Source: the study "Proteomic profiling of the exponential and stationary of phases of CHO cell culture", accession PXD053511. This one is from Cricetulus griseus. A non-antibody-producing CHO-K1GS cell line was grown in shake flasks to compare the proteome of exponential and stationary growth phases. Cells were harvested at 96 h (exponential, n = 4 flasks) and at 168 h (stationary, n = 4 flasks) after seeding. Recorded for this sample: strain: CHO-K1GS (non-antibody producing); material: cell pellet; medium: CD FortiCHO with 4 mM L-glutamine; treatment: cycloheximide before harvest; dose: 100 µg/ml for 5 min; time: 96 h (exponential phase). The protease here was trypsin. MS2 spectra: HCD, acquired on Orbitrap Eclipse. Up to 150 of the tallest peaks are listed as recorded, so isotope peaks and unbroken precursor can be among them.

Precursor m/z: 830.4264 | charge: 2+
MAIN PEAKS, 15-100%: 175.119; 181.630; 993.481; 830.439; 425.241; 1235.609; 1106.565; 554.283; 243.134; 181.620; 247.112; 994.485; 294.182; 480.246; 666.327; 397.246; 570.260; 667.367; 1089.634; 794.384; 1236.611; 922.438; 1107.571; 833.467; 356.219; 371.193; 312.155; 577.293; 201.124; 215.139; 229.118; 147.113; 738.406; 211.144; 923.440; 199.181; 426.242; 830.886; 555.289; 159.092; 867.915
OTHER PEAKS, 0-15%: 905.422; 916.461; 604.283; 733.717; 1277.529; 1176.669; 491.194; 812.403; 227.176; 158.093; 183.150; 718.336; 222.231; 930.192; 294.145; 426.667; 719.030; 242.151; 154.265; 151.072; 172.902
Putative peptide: [-17.0265]-QSIIELAQQWGEFK
How sure: 99%
Lower-ranked matches: none close
Mods: cyclisation to pyroglutamate on the N-terminus
Calculated mass: 1658.8304 Da
Precursor error: +4.7 ppm
Share of listed intensity explained: 56%
Neutral mass: 1658.838 Da
Residues whose order the peaks leave open: Q1-I3, G11-E12
Marked peaks:
y1 147.113
imm. W 159.092
int. II-CO 199.181
int. SI 201.124
int. IE-CO 215.139
int. II 227.176
int. IE 243.134
b3-H2O 294.145
y2 294.182
b3 312.155
int. IIE 356.219
a4 397.246
b4 425.241
b4 iso1 426.242
y4 480.246
b5 554.283
b5 iso1 555.289
y5 666.327
b6 667.367
b7 738.406
y6 794.384
y7-NH3 905.422
y7 922.438
y7 iso1 923.440
y8 993.481
y8 iso1 994.485
y9 1106.565
y9 iso1 1107.571
y10 1235.609
y10 iso1 1236.611